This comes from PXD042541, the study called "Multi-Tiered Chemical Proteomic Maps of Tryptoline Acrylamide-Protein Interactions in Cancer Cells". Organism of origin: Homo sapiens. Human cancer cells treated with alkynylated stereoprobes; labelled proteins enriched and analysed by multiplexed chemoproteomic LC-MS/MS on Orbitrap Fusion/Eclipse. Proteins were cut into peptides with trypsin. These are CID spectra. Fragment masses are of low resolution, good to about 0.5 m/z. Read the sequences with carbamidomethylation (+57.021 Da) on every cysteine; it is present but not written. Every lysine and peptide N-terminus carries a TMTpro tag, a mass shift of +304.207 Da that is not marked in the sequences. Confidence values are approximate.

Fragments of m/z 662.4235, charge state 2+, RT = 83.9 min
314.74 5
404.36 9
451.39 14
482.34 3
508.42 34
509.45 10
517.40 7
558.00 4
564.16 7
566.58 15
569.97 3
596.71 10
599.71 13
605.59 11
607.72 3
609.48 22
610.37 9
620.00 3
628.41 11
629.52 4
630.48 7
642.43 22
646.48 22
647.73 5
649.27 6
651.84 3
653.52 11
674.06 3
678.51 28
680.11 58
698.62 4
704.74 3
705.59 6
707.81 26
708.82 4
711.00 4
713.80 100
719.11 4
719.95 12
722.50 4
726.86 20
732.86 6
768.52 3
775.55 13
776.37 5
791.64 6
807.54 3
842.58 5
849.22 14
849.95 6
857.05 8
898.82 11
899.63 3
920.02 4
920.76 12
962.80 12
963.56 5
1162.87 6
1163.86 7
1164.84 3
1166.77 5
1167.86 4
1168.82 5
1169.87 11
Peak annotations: 482.34 [y4]; 678.51 [y6]; 807.54 [y7]; 920.76 [y8]; 404.36 [b1]; 517.40 [b2]; 646.48 [b3]; 842.58 [b5]; 628.41 [b3-18]; 653.52 [precursor-18^2+]; 629.52 [b3-18 iso1]
Top candidate: VLEPVPLPR
ID confidence: strong, 90%
Modified residues: only the fixed ones | Monoisotopic mass: 1322.8247 Da | Cleavages seen: 4 of 8 | Protein's organism: Homo sapiens | Measured neutral mass: 1322.832 Da | Stretches of unproven order: P4-V5, P6-R9